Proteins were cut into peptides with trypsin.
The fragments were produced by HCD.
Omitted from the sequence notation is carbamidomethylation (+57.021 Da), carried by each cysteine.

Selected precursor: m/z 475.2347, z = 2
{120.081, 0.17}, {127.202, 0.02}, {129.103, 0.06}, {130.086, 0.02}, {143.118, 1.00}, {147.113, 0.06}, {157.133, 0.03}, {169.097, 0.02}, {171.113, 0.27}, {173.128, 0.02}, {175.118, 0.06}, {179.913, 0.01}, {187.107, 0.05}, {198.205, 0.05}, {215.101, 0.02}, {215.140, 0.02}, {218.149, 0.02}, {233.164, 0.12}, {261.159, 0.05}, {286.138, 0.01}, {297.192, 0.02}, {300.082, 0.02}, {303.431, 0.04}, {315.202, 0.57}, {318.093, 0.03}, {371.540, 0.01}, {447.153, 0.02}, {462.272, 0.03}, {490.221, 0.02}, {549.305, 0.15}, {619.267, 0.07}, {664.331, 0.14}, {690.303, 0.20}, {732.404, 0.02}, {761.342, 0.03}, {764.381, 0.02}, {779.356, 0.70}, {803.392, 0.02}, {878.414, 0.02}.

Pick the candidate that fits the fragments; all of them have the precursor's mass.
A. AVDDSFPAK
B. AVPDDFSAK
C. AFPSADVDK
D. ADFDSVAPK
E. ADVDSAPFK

A
How many b and y ions does each candidate match? 10 for A, 5 for B, 2 for C, 3 for D and 6 for E.

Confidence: 99%
Explained peaks:
120.081 immonium F
129.103 y1-H2O+
130.086 y1-NH3+
143.118 a2+
147.113 y1+
169.097 internal PA
171.113 b2+
187.107 internal VD-CO
215.101 internal VD
218.149 y2+
286.138 b3+
297.192 y3-H2O+
300.082 internal DDS-H2O
315.202 y3+
318.093 internal DDS
462.272 y4+
549.305 y5+
664.331 y6+
761.342 y7-H2O+
779.356 y7+
878.414 y8+